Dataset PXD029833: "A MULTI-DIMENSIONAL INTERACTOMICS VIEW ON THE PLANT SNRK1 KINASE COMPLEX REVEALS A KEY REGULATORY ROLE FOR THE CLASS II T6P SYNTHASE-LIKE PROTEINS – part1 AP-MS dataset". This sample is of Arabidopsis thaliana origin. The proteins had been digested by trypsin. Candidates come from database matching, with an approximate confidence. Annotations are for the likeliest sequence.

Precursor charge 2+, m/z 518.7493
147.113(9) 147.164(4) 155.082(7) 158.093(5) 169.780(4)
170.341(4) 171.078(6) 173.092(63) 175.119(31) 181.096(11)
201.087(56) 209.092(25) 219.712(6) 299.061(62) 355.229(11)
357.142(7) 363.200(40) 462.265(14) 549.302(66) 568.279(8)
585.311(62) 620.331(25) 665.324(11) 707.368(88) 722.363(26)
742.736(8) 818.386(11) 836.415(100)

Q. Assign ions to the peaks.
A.
158.093,y1-17
173.092,a2
175.119,y1
201.087,b2
363.200,y3
462.265,y4
549.302,y5
620.331,y6
707.368,y7
836.415,y8

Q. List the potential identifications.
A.
1. AEESASVSTR - high, 99%

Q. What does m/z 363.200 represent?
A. m/z 363.200 represents y3, namely the last 3 residues (STR), charge 1+.

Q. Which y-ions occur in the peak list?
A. y1, y3, y4, y5, y6, y7 and y8.

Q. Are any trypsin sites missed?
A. Missed cleavages: none.